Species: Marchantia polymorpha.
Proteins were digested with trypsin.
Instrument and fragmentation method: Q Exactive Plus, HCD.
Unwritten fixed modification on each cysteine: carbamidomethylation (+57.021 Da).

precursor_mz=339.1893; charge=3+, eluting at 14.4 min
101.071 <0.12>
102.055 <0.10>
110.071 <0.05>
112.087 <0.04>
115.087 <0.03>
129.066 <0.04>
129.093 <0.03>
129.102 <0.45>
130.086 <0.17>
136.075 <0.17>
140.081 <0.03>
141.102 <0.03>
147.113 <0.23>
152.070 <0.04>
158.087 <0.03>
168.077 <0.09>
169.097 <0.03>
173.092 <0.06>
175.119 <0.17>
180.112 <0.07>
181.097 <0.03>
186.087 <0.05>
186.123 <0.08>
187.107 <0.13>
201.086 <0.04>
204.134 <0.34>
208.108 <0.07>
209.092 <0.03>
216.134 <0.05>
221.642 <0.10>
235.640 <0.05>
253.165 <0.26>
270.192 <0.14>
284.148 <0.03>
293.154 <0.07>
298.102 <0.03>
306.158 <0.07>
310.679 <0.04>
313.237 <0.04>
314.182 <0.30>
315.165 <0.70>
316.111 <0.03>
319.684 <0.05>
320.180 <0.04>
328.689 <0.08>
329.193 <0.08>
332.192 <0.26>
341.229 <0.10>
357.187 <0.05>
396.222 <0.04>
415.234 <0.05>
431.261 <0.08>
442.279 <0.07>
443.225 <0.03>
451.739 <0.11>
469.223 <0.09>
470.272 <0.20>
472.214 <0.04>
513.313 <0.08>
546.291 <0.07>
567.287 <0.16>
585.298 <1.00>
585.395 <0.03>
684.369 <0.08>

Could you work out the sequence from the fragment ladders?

In neutral form, the 3+ precursor at m/z 339.1893 has a mass of 1014.546 Da.

Series: y; read from: C-terminus; start: water plus a proton (19.018):
y1 147.113: +128.095 = K
y2 204.134: +57.021 = G
y3 332.192: +128.058 = Q
y4 431.261: +99.069 = V
y5 546.291: +115.030 = D
Gap from the last y ion to MH+: 469.26 = a stretch that the mass alone does not identify

The b ions, taken from the N-terminus, build up from a proton (1.007):
b2 270.192: +269.185 = a gap that fits L/I + R (order open)
b3 341.229: +71.037 = A
b4 470.272: +129.043 = E
b5 585.298: +115.026 = D
b6 684.369: +99.071 = V
Last b -> MH+ - H2O (whole peptide): 313.17 = a stretch that the mass alone does not identify

Result: (269.185 Da)AEDVQGK, incomplete where a mass is shown.

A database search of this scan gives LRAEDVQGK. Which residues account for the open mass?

269.185: LR, 269.185 by calculation
The whole peptide comes to 1014.546 Da, against 1014.546 measured.

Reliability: 99%
Ion assignments: 101.071 = Q immonium, 102.055 = E immonium, 112.087 = R-NH3 immonium, 129.102 = y1-H2O, 130.086 = y1-NH3, 147.113 = y1, 158.087 = y3-NH3++, 173.092 = int(AE-CO), 186.087 = int(QG), 186.123 = y2-H2O, 187.107 = y2-NH3, 201.086 = int(AE), 204.134 = y2, 216.134 = y4++, 235.640 = b4++, 253.165 = b2-NH3, 270.192 = b2, 284.148 = b5-H2O++, 293.154 = b5++, 298.102 = int(AED-H2O), 313.237 = a3, 314.182 = y3-H2O, 315.165 = y3-NH3, 316.111 = int(AED), 332.192 = y3, 341.229 = b3, 357.187 = int(RAE), 431.261 = y4, 442.279 = a4, 443.225 = y8-NH3++, 451.739 = y8++, 470.272 = b4, 472.214 = int(RAED), 546.291 = y5, 567.287 = b5-H2O, 585.298 = b5, 684.369 = b6